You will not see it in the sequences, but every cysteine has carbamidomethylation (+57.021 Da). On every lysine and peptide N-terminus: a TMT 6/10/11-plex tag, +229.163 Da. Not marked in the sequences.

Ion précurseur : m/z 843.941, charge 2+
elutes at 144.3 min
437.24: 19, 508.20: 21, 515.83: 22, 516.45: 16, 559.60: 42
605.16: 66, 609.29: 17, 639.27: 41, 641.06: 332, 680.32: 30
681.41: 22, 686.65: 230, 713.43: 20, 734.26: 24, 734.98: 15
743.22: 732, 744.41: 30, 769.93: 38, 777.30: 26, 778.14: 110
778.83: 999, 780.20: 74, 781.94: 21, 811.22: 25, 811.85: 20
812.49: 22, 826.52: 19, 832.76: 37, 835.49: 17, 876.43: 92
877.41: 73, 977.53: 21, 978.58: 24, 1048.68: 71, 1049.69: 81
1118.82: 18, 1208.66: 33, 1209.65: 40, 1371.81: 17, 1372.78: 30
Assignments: y5 639.27; b5 777.30; y7 811.22; b6 876.43; b7 977.53; b8 1048.68; b9 1208.66
Peptide matches:
1. TQGNFVTACYLAL	0.90
Modifications: only the fixed ones
Molecular formula: C73[13C]4H120N17[15N]O22S
Calculated monoisotopic mass: 1685.8650 Da
Bond coverage: 5 of 12
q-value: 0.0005
Source protein: Small ribosomal subunit protein uS5 (PAPYR_3438, A0ABQ9YN29)
Location: 223-235
Protein's organism: Paratrimastix pyriformis
Termini: one end was not made by the enzyme
Order not shown by the fragments: T1-F5, Y10-L13

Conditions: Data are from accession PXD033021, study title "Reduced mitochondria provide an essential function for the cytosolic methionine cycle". Sample from Paratrimastix pyriformis. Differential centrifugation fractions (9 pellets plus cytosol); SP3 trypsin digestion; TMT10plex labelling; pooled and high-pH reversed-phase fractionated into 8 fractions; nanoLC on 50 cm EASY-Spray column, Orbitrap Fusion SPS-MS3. The sample: material: cells; tmt channels: differential centrifugation subcellular fractions (LOPIT). Digestion: trypsin. The peptide ions were fragmented by CID; the mass spectrometer was Orbitrap Fusion. MS2 resolution: low (0.5 m/z tolerance).